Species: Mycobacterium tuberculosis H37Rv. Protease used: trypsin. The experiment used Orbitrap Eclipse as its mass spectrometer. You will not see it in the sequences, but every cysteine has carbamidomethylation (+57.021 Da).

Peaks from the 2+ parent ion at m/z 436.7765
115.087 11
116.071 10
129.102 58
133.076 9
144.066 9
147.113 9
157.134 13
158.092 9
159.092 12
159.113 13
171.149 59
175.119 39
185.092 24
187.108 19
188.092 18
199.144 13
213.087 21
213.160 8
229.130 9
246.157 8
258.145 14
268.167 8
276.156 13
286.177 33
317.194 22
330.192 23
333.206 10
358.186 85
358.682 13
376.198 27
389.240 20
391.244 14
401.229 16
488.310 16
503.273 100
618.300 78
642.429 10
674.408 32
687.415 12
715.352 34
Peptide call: VVSVVLEK
Conf.: 0.99
Mods: none
Precursor error: +0.7 ppm
Explained intensity: 29%
Taxon: Mycobacterium tuberculosis
Order not shown by the fragments: none
Peak identities:
147.113: y1
276.156: y2
389.240: y3
488.310: y4
674.408: y6
199.144: b2
286.177: b3
129.102: y1-H2O
258.145: y2-H2O
268.167: b3-H2O
171.149: a2
Apparently also in the isolation window: GVPDWAAR (2+, m/z 436.22): y1 175.119, y2 246.157, y3 317.194, y4 503.273, y5 618.300, y6 715.352